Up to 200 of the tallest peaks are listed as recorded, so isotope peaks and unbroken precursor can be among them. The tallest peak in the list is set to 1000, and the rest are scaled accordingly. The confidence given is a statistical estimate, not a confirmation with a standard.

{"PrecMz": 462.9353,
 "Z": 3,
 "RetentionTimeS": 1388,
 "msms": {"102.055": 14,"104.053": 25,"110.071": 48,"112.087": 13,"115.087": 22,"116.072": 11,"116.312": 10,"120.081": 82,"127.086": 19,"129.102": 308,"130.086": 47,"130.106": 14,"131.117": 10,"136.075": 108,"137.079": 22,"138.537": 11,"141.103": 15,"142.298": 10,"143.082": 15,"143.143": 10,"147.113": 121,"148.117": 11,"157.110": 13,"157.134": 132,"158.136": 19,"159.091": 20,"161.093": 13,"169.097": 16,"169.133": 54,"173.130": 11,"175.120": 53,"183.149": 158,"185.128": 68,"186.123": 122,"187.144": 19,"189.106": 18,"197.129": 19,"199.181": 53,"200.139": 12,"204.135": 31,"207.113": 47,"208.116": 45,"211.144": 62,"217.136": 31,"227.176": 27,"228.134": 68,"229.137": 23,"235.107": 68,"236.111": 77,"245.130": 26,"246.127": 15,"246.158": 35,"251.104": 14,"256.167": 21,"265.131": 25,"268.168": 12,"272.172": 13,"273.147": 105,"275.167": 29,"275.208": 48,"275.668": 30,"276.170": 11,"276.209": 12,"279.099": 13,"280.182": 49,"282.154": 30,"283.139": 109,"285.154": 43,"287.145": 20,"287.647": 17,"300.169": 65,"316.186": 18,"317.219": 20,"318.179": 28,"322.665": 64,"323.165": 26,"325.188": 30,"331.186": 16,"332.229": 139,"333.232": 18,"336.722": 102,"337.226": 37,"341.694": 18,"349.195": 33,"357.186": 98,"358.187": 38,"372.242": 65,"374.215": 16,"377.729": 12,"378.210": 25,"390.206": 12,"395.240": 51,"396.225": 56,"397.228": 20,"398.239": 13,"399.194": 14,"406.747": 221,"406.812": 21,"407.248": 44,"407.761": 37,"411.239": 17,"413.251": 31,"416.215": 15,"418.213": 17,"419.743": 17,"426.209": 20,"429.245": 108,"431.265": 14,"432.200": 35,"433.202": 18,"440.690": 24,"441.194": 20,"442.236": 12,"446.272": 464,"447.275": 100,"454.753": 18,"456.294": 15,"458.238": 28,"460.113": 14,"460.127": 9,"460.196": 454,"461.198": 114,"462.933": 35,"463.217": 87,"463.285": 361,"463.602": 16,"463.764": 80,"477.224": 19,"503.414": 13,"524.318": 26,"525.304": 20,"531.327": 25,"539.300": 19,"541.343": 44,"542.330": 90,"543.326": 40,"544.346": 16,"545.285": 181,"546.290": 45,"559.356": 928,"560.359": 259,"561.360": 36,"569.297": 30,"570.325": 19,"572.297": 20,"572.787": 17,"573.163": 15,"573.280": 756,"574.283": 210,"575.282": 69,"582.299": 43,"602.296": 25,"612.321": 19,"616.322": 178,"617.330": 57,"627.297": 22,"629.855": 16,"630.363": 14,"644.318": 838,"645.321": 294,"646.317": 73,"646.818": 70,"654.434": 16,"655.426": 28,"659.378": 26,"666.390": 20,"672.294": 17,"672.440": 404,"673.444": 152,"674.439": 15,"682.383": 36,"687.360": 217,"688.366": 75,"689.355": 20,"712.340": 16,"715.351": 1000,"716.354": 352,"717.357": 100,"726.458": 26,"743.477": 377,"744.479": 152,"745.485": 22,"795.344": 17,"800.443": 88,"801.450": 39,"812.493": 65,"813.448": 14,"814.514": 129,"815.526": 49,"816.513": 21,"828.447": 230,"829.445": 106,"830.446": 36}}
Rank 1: RAECLAAILNGKK
Estimated confidence: 99%
Mods: none; Formula: C59H107N19O17S; Monoisotopic mass: 1385.7813 Da; Cleavages seen: 10 of 12; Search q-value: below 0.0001; Protein match: Multifunctional fusion protein (murB, B2UPW2); Measured neutral mass: 1385.784 Da; Residues whose order the peaks leave open: R1-E3
Annotation: imm E (102.055) | imm R-NH3 (112.087) | internal-AA-CO (115.087) | y1-H2O (129.102) | y1-NH3 (130.086) | y1-H2O M+1 (130.106) | internal-AA (143.082) | y1 (147.113) | y1 M+1 (148.117) | internal-LA-CO (157.134) | internal-LA-CO M+1 (158.136) | internal-LA (185.128) | internal-GK (186.123) | internal-IL-CO (199.181) | internal-LN-CO (200.139) | internal-IL (227.176) | internal-LN (228.134) | internal-LN M+1 (229.137) | internal-LAA (256.167) | y2 (275.208) | y2 M+1 (276.209) | y5++ (280.182) | internal-LNG (285.154) | b5++ (287.145) | internal-NGK (300.169) | b6++ (322.665) | b6++ M+1 (323.165) | y3 (332.229) | y3 M+1 (333.232) | y6++ (336.722) | y6++ M+1 (337.226) | b3 (357.186) | b3 M+1 (358.187) | y7++ (372.242) | internal-ILNG (398.239) | y8++ (407.761) | internal-LNGK (413.251) | y4-NH3 (429.245) | a4 (432.200) | a4 M+1 (433.202) | y4 (446.272) | y4 M+1 (447.275) | b4 (460.196) | b4 M+1 (461.198) | parent+++ (462.933) | y5-NH3 (542.330) | a5 (545.285) | a5 M+1 (546.290) | y5 (559.356) | y5 M+1 (560.359) | y5 M+2 (561.360) | b5 (573.280) | b5 M+1 (574.283) | b5 M+2 (575.282) | a6 (616.322) | a6 M+1 (617.330) | b6-NH3 (627.297) | b6 (644.318) | b6 M+1 (645.321) | y6 (672.440) | y6 M+1 (673.444) | a7 (687.360) | a7 M+1 (688.366) | b7 (715.351) | b7 M+1 (716.354) | b7 M+2 (717.357) | y7 (743.477) | y7 M+1 (744.479) | y7 M+2 (745.485) | a8 (800.443) | a8 M+1 (801.450) | y8 (814.514) | b8 (828.447) | b8 M+1 (829.445) | b8 M+2 (830.446)

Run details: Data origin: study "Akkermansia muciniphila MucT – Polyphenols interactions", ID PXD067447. Species of origin: Akkermansia muciniphila ATCC BAA-835. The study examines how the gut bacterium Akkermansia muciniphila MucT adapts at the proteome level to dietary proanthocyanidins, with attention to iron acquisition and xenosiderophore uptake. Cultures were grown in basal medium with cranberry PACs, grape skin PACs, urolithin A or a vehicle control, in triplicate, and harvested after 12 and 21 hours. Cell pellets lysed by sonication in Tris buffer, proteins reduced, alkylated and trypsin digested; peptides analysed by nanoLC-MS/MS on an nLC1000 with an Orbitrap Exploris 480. The sample: strain: MucT (ATCC BAA-835); material: cells; medium: basal medium; treatment: vehicle control; time: 21 h. Protease for the digest: trypsin. The instrument was Orbitrap Exploris 480, and the fragmentation method was HCD.